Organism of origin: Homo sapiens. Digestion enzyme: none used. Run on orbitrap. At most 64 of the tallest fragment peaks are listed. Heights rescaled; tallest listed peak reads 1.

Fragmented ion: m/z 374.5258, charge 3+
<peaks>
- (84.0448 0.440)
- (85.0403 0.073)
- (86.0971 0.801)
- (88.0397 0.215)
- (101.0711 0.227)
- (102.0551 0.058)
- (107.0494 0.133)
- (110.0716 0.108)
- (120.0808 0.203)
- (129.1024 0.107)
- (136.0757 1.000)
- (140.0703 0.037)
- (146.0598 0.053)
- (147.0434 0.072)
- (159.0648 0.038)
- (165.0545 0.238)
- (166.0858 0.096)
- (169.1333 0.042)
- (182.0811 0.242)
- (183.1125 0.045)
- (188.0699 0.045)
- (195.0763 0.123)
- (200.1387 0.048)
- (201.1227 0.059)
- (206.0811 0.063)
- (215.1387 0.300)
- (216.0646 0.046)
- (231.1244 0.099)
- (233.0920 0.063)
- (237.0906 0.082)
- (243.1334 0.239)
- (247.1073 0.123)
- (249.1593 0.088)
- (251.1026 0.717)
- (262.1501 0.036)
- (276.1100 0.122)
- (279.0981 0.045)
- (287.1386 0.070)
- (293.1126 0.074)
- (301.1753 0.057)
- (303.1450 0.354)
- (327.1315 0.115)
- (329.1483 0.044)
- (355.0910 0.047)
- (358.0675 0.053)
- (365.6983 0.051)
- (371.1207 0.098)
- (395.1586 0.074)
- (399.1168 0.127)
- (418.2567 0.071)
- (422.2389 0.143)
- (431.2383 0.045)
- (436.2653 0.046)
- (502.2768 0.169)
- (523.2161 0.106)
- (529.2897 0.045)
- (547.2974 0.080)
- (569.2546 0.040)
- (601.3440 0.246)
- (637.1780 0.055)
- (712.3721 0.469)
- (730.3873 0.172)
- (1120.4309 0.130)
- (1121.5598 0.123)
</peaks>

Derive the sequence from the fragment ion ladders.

The precursor at m/z 374.5258 with charge 3+ has a neutral mass of 1120.556 Da.

y ions read from the C-terminal end; the starting point is water plus a proton (19.018):
y1 166.0858: +147.0680 = F
y2 303.1450: +137.0592 = H
y3 431.2383: +128.0933 = K
y4 502.2768: +71.0385 = A
y5 601.3440: +99.0672 = V
y6 730.3873: +129.0433 = E
Difference between MH+ and the last y ion: 391.18 = an unread stretch

That gives <391.18>EVAKHF; these steps do not settle the rest.

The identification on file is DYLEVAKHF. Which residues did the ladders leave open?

391.18: DYL, 391.174 by calculation
The whole peptide comes to 1120.555 Da, against 1120.556 measured.

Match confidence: confident
Annotation:
84.0448  immonium E-H2O
86.0971  immonium L/I
88.0397  a1
102.0551  immonium E
110.0716  immonium H
120.0808  immonium F
136.0757  immonium Y
166.0858  y1
200.1387  int(AK)
215.1387  int(LE-CO)
243.1334  int(LE)
251.1026  a2
279.0981  b2
301.1753  y5²⁺
303.1450  y2
365.6983  y6²⁺
422.2389  y7²⁺
431.2383  y3
436.2653  int(VAKH)
502.2768  y4
601.3440  y5
712.3721  y6-H2O
730.3873  y6
1121.5598  precursor